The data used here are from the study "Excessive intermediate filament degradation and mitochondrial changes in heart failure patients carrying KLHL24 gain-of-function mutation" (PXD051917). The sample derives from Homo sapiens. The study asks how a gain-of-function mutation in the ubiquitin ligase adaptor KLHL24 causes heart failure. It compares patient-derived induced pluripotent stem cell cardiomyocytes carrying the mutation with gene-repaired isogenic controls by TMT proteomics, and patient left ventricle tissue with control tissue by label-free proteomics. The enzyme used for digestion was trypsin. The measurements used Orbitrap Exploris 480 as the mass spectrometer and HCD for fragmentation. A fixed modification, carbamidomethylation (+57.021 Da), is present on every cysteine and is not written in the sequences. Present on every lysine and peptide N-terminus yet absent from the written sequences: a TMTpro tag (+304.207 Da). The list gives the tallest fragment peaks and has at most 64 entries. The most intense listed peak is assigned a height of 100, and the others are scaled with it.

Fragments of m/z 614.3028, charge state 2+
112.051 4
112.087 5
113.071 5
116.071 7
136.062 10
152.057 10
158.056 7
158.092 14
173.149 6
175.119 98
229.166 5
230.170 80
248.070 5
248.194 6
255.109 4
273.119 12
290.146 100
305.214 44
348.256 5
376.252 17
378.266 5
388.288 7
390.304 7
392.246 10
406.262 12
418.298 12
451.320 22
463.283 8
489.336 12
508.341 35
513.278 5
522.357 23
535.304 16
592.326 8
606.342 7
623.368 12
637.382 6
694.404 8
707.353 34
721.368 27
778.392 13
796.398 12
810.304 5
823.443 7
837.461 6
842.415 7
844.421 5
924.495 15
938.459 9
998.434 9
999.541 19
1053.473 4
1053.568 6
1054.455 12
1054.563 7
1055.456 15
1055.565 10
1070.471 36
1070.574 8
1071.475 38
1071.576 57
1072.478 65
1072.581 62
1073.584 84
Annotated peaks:
- Imm-R-NH3, 112.087
- y(1)-NH3, 158.092
- y(1), 175.119
- y(2)-NH3, 273.119
- y(2), 290.146
- whole tag, 305.214
- a(1), 390.304
- b(1), 418.298
- b(2), 489.336
- y(7), 810.304
- b(6), 938.459
Peptide call: LASCSDDR - secure
Formula: C42[13C]7H83N13[15N]2O19S | Calculated mass: 1226.5886 Da | Share of listed intensity explained: 26% | Bonds covered: 4 of 7 | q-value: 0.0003 | Source protein: Probable cytosolic iron-sulfur protein assembly protein CIAO1 (CIAO1, O76071) | Location: 209-216 | Observed mass: 1226.591 Da | Order taken from the database: S3-D6